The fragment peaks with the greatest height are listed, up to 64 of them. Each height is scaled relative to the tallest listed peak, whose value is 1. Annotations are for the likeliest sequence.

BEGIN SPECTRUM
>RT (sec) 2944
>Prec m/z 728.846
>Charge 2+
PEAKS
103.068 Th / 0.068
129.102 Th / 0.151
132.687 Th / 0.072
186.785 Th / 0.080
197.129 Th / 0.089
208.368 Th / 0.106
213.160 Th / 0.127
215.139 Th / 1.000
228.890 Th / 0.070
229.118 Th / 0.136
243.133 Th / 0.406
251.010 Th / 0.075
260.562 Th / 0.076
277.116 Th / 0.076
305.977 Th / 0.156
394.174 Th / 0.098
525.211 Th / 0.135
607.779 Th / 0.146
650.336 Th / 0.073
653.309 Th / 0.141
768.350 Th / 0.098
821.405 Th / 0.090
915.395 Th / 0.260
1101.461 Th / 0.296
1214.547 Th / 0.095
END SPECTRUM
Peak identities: 394.174 [y3 +C[Carbamidomethyl]SK]; 525.211 [y4 +M]; 653.309 [y5 +K]; 915.395 [y7 +FD]; 1101.461 [y9 +DA]; 1214.547 [y10 +L]; 607.779 [y10^2]; 243.133 [b2 +EI]; 129.102 [y1-H2O]; 215.139 [a2]; 229.118 [internal LD]
Assignment: EILDAFDKMC[Carbamidomethyl]SK
Match probability: 99%
Modified residues: carbamidomethylation on C10 | Calculated monoisotopic mass: 1455.6738 Da | Bond coverage: 6 of 11 | Source protein: Prosaposin (PSAP, P07602) | Precursor neutral mass: 1455.677 Da | Order taken from the database: E1-I2, D4-A5, F6-D7, C10-K12

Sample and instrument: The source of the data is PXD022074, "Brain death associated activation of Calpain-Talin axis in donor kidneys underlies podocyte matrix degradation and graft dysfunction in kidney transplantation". Sampled organism(s): Homo sapiens. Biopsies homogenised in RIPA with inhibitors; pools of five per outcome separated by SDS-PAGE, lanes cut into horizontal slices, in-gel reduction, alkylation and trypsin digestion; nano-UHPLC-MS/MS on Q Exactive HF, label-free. Recorded for this sample: run type: fraction series; material: kidney cortex biopsy, pooled; fraction: gel slice 24. The protein sample was treated with trypsin for digestion. Analysis was carried out on Q Exactive HF.